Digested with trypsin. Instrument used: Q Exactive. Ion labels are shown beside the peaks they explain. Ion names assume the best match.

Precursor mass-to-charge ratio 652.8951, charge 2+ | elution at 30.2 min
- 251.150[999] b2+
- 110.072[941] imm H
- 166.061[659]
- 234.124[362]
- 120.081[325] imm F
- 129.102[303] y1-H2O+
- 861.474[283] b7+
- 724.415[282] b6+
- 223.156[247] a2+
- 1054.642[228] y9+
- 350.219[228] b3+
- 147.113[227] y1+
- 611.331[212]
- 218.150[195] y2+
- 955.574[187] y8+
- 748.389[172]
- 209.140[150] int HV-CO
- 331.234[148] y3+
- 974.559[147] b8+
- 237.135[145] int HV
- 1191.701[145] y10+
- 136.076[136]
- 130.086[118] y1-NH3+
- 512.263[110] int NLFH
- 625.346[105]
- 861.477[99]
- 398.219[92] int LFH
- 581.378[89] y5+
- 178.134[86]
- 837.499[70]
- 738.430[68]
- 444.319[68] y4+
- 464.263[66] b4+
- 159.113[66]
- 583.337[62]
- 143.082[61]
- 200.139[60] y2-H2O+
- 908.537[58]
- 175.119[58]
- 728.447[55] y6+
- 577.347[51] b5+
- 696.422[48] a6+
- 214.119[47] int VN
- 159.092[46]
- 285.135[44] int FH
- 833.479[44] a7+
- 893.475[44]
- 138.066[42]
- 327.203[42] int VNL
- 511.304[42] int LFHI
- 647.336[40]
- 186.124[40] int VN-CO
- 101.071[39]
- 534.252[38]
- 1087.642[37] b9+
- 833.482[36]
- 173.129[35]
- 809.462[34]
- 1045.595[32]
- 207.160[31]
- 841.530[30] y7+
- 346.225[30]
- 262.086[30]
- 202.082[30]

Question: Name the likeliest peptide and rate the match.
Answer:
1. IHVNLFHILAK (0.99)

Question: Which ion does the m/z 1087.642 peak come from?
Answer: Identity of m/z 1087.642: b9+ - the first 9 residues (IHVNLFHIL), charge 1+.

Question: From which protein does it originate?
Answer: Mediator of RNA polymerase II transcription subunit 7 (PF3D7_0822100, Q8IB55), residues 158 to 168.

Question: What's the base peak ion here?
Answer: The ion observed at m/z 251.150 is b2+. It represents the first 2 residues (IH), charge 1+.

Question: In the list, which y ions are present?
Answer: y1, y2, y3, y4, y5, y6, y7, y8, y9 and y10.